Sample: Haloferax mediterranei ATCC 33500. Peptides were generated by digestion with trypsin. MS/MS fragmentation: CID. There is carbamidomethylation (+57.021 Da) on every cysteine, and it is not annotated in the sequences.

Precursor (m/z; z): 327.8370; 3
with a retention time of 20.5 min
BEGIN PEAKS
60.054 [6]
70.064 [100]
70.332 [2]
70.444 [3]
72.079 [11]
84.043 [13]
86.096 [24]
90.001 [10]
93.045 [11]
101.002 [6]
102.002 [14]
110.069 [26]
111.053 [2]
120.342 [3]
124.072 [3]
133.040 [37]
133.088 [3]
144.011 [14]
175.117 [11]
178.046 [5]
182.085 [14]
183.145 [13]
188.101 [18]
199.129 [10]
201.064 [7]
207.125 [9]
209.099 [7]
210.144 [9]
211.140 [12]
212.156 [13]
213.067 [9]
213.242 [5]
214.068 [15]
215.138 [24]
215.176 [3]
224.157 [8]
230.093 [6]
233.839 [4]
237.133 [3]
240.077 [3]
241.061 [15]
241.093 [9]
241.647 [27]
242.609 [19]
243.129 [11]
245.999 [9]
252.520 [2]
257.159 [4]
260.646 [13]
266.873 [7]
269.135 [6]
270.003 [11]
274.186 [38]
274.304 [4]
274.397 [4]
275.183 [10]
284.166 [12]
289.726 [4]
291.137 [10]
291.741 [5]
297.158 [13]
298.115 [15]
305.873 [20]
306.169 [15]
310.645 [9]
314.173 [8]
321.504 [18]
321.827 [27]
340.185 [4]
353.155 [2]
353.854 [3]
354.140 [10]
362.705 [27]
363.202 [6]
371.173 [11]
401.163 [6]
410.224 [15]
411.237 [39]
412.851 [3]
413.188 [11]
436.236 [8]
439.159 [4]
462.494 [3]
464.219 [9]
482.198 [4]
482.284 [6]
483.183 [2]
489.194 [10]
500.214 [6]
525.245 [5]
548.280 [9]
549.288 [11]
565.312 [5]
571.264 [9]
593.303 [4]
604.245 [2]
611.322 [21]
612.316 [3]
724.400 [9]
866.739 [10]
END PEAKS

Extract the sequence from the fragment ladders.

Precursor neutral mass is 980.489 Da (m/z 327.8370, charge state 3+).

y ions, from the C-terminus, starting at water plus a proton (19.018):
y1 175.117: +156.099 = R
y2 274.186: +99.069 = V
y4 482.284: +208.098 = a gap that could be A + H
y5 611.322: +129.038 = E
y6 724.400: +113.078 = L/I
Beyond the last y ion, up to the whole peptide (MH+): 257.10 = a gap that could be A + W, or C(+57.02) + P, or E + Q

Reading from the N-terminal end, the b series starts at a proton (1.007):
b(n) 371.173: +370.166 = residues not identified by this step
b(n) 500.214: +129.041 = E
b(n) 571.264: +71.050 = A
The whole peptide (MH+ - H2O) lies 392.22 above the last b ion, matching residues not identified by this step

Between the cleavages of b 571.264 and y 274.186, by the precursor mass: 137.05 = H

Result: <gap 257.10>LEAHVR, incomplete where a mass is shown. L = Leu or Ile.

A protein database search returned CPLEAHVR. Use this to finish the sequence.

Gap 257.10 -> C[Carbamidomethyl]P (257.083)
The peptide's calculated mass is 980.486 Da.

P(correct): 99%
Assignments: y1 at 175.117; y2 at 274.186; y4 at 482.284; y4++ at 241.647; y5 at 611.322; y5++ at 306.169; y6 at 724.400; y6++ at 362.705; y7++ at 411.237; b3 at 371.173; b4 at 500.214; b5 at 571.264; y2-NH3 at 257.159; y5-H2O at 593.303; y5-H2O++ at 297.158; b2-H2O at 240.077; b4-H2O at 482.198; a1 at 133.040; a2 at 230.093; prec-H2O+++ at 321.827; int(HV) at 237.133; int(PLE) at 340.185; int(PLEAH) at 548.280; Imm-P at 70.064; Imm-V at 72.079; Imm-E-H2O at 84.043; Imm-L/I at 86.096; Imm-H at 110.069